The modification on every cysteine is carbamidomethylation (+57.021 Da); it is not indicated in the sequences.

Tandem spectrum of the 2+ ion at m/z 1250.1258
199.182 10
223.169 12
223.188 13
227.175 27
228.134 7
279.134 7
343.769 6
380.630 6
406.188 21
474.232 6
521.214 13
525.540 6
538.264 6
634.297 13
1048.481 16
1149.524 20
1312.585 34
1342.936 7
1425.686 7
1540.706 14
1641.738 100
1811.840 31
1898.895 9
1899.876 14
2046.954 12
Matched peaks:
y3: 406.188
y4: 521.214
y5: 634.297
y9: 1048.481
y10: 1149.524
y11: 1312.585
y12: 1425.686
y13: 1540.706
y14: 1641.738
y16: 1811.840
y17: 1898.895
b2: 227.175
a2: 199.182
LN internal: 228.134
Match: ILLNFSGITDLYTEDAVLDACR
ID confidence: very high, 99%
Modifications: only the fixed ones | Calculated monoisotopic mass: 2498.2363 Da | Mass error: +0.3 ppm | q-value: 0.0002 | From protein: Putative dihydroorotate dehydrogenase (NVIE_028390, A0A060HNR5) | Taxon: Nitrososphaera viennensis | Residues the ladder does not order: L3-F5, G7-I8, E14-V17, A20-R22

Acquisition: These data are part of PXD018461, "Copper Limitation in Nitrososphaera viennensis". Sample organism: Nitrososphaera viennensis EN76. Recorded for this sample: strain: EN76; material: cells; treatment: copper limitation (TETA chelator); time: 13 days; extract: TRIzol protein extract. The proteins had been digested by trypsin. For these measurements the instrument was Q Exactive Plus. Where isotope peaks gave a fragment's charge, it was converted to its singly charged m/z.